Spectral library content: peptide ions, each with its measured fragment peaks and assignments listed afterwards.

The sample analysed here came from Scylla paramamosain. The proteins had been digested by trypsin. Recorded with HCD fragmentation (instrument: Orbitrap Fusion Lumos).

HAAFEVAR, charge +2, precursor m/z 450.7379
102.055	11	E immonium
110.071	100	H immonium
112.087	17	R-NH3 immonium
115.087	13	?
116.071	10	?
120.081	26	F immonium
127.087	17	?
129.102	36	?
130.086	7	?
136.076	48	?
136.087	6	?
139.087	8	?
141.102	8	?
143.118	24	internal VA-CO
147.113	8	?
155.082	10	?
157.108	6	y1-H2O+
158.092	20	y1-NH3+
171.113	11	internal VA
175.119	58	y1+
178.303	12	?
181.108	24	a2+
183.113	7	?
191.118	6	internal AF-CO
193.097	6	?
209.103	21	b2+
215.114	7	?
219.113	9	internal AF
229.130	8	y2-NH3+
237.135	8	?
262.130	7	b3-H2O+
277.119	9	internal FE
345.225	8	y3+
348.155	8	internal AFE
442.277	19	?
619.305	7	?
692.373	13	y6+
763.409	15	y7+
797.353	12	?
815.411	6	?
Reliability: 0.98

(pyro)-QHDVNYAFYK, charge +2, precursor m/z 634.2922
101.071	7	Q immonium
102.055	9	?
110.071	77	H immonium
112.087	7	?
120.081	60	F immonium
127.087	12	?
129.102	59	y1-H2O+
130.086	31	y1-NH3+
136.076	100	Y immonium
147.113	35	y1+
155.082	8	?
156.077	6	?
158.093	12	?
159.092	6	?
166.061	8	?
169.097	6	?
175.119	45	?
176.082	15	?
178.300	11	?
178.307	11	?
183.113	6	?
187.108	10	internal DV-CO
214.119	7	internal VN
215.103	6	internal DV
221.103	68	a2+
249.098	76	b2+
250.119	8	internal NY-CO
278.114	17	internal NY
281.088	7	?
283.145	8	?
292.141	6	?
310.176	25	y2+
329.146	10	internal DVN
349.151	14	internal NYA
364.125	86	b3+
435.199	24	a4+
463.194	17	b4+
577.236	33	b5+
740.299	10	b6+
741.303	15	?
Reliability: 0.99

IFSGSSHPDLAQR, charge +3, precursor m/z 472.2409
110.071	70	H immonium
112.087	7	R-NH3 immonium
115.087	7	?
116.071	5	?
120.081	82	F immonium
129.102	19	?
136.076	14	?
152.082	7	?
157.134	11	?
158.093	15	y1-NH3+
173.129	9	?
175.119	58	y1+
178.304	10	?
180.077	7	?
185.092	5	internal PD-CO
197.104	10	internal SH-CO
201.123	8	?
207.088	6	internal SH-H2O
207.113	6	?
212.118	6	?
213.087	16	internal PD
214.082	6	?
225.098	9	internal SH
233.165	22	a2+
237.098	6	?
255.145	66	?
269.124	6	?
272.172	20	?
286.151	9	y2-NH3+
326.171	14	internal PDL
374.215	6	y3+
397.208	6	internal PDLA
410.178	8	?
428.189	13	?
487.299	53	y4+
602.326	12	y5+
682.351	9	y6-NH3+
699.378	100	y6+
760.364	8	?
836.438	6	y7+
Reliability: 0.99